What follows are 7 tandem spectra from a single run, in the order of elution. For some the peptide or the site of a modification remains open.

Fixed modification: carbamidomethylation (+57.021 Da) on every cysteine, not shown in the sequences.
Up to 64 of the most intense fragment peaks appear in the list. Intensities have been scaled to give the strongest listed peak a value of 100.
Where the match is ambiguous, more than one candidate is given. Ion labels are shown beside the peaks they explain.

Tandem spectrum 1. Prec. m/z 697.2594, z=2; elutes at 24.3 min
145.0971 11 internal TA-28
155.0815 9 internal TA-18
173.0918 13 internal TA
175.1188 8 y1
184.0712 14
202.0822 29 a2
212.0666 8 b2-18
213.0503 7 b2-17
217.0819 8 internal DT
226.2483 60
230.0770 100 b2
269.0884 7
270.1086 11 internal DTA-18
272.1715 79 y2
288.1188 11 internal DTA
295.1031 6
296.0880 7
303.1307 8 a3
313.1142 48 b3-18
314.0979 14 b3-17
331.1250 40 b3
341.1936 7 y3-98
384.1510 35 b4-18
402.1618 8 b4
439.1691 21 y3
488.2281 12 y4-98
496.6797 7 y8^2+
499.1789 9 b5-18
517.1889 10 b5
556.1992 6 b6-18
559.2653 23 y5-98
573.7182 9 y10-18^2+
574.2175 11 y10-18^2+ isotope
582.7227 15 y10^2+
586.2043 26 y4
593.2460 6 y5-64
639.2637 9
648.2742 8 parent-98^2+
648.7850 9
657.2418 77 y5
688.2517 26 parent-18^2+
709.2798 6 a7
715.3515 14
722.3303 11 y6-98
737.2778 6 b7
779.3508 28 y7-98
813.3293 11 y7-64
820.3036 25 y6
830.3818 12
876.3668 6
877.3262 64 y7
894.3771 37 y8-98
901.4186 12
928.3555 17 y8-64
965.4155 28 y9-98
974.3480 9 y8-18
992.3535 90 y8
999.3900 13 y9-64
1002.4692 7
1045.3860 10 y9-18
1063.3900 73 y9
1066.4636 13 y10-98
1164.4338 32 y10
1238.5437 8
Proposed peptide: NDTADGYAM(ox)S(ph)PR
Match confidence: probable, 95%

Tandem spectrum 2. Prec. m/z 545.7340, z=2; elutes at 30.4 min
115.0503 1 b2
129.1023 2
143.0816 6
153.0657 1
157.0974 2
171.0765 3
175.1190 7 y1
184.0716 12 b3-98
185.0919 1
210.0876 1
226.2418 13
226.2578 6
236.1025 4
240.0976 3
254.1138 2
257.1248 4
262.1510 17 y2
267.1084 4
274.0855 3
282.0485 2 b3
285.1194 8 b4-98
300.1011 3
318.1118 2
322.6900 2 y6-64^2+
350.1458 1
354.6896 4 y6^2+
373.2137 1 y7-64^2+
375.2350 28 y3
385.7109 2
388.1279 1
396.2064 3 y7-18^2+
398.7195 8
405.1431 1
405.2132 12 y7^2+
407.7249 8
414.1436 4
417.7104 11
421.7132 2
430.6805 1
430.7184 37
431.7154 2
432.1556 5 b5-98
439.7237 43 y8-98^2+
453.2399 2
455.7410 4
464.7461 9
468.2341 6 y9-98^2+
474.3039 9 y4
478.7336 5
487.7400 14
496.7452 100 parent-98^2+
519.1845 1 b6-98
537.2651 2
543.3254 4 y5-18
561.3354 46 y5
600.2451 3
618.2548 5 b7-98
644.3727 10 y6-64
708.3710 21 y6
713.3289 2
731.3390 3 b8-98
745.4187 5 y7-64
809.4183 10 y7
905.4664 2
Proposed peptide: GGS(ph)TM(ox)SVLSR
Match confidence: secure, 99%

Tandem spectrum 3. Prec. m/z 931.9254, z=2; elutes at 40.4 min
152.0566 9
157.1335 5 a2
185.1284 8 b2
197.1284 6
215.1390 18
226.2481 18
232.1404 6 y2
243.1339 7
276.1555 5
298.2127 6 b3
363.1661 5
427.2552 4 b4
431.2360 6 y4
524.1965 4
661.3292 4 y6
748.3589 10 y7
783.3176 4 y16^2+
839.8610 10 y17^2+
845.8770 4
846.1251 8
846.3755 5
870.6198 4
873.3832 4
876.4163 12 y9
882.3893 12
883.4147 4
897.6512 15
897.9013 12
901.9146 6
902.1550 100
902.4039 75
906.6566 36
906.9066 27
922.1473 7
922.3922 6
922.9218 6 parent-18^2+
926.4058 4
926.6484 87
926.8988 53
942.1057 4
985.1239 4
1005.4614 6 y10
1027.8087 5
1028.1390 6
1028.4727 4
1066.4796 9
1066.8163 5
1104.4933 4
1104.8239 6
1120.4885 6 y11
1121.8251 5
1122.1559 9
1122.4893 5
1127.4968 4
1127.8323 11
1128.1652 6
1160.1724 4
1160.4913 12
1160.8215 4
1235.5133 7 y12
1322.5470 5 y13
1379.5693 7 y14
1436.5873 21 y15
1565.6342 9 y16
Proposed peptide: ALLEGGSDDEGASTEAQGR
Match confidence: secure, 99%

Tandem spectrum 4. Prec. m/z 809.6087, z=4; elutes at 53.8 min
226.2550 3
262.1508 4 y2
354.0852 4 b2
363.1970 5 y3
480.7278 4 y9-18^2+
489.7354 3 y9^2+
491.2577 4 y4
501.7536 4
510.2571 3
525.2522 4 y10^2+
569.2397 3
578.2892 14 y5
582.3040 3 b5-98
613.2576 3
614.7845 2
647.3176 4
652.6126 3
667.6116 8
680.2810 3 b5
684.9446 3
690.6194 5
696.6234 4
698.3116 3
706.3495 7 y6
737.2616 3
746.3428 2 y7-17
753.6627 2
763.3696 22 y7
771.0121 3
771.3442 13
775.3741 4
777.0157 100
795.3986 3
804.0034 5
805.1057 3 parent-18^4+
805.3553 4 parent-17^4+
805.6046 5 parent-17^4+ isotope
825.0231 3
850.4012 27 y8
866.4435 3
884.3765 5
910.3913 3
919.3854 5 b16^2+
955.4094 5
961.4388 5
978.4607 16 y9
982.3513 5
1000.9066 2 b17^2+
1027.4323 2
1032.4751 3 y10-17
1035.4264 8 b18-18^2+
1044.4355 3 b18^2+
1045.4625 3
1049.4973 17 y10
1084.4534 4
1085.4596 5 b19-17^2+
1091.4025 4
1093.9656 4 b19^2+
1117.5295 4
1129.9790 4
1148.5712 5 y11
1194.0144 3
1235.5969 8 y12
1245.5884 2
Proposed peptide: WS(ph)PTKPSPQSANQSM(ox)NYSVAQSGQSQTSR
Match confidence: probable, 90%

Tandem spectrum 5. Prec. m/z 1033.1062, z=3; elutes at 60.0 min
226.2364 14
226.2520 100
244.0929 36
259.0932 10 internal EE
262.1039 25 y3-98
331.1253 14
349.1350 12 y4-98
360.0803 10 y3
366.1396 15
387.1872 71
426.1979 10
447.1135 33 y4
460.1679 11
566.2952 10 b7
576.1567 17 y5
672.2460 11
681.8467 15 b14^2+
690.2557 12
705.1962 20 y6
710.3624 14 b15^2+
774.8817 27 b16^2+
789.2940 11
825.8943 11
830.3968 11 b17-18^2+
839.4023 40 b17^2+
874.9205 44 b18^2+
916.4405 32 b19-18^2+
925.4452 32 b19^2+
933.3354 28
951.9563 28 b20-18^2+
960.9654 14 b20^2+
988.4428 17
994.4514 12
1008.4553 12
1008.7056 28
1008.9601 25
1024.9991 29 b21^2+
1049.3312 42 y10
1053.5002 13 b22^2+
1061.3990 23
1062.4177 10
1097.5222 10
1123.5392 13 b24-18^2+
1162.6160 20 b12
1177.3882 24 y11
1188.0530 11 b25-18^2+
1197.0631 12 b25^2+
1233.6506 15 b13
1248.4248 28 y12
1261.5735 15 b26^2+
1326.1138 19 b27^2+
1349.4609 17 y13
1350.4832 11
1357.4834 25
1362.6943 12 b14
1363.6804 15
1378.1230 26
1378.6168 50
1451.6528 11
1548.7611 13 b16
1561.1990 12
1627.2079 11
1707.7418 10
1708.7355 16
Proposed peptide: VSAGPGPEKPLEAEGEEATAQGSAEEESSSS(ph)
Match confidence: uncertain, 55%
Alternative assignments: VSAGPGPEKPLEAEGEEATAQGSAEEESS(ph)SS [outside chance, 25%]; VSAGPGPEKPLEAEGEEATAQGSAEEESSS(ph)S [outside chance, 20%]

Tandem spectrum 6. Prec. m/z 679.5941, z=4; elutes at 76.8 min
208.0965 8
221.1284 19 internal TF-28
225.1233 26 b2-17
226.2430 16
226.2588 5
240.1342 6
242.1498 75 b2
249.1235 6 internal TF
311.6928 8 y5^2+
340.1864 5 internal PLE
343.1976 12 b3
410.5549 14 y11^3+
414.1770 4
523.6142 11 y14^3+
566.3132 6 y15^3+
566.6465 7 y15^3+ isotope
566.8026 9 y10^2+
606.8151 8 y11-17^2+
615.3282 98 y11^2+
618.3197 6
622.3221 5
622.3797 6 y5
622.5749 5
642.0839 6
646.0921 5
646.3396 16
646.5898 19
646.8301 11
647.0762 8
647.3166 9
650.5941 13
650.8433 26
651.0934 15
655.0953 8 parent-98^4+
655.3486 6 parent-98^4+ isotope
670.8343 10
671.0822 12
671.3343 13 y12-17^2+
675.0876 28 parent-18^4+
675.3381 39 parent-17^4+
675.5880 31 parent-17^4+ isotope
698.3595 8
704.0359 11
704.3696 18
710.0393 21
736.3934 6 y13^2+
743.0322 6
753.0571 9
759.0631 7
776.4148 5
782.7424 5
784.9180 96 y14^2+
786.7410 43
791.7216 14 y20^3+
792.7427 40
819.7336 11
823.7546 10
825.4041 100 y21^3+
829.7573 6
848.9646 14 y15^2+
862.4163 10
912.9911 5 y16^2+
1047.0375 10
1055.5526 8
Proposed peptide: LQTFS(ph)SFQKPLEPPNNNAPPRPR
Match confidence: uncertain, 55%
Alternative assignments: LQTFSS(ph)FQKPLEPPNNNAPPRPR [outside chance, 35%]

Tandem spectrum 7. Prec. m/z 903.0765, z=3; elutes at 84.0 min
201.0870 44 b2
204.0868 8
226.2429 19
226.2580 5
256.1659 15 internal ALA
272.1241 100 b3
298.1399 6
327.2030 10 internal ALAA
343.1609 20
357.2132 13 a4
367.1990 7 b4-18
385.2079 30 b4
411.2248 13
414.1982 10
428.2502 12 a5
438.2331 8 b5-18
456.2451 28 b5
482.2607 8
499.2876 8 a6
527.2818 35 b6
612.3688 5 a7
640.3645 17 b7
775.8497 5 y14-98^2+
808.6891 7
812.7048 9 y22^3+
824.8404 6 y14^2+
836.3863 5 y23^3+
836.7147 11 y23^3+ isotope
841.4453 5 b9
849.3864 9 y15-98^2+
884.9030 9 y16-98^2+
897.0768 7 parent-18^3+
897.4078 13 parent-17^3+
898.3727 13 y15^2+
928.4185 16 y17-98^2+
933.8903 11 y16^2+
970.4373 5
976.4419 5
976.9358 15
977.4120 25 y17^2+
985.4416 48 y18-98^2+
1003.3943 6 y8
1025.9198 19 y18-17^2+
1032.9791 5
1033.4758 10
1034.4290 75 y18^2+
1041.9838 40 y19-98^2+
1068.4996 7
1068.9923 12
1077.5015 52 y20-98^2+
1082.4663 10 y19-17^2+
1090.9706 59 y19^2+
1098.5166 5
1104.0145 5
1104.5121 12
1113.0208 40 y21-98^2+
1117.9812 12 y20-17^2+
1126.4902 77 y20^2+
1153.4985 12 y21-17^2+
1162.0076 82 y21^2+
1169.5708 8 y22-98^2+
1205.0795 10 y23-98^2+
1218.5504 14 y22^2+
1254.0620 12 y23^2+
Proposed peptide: AEALAALNSAFNSSSNRPAYS(ph)SQDR
Match confidence: uncertain, 50%
Alternative assignments: AEALAALNSAFNSSSNRPAYSS(ph)QDR [outside chance, 30%]

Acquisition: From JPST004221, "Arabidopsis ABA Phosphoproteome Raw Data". Material from Arabidopsis thaliana was analysed. Phosphopeptides enriched by HAMMOC (hydroxy acid-modified metal oxide chromatography); label-free quantification by data-dependent acquisition on a Q Exactive. Recorded for this sample: strain: Col-0; genotype: wild type; material: root; treatment: abscisic acid (ABA); dose: 50 µM; time: 0 min; extract: phosphopeptide enrichment (HAMMOC). enzyme=trypsin. Spectra were acquired by HCD fragmentation; the instrument was Q Exactive.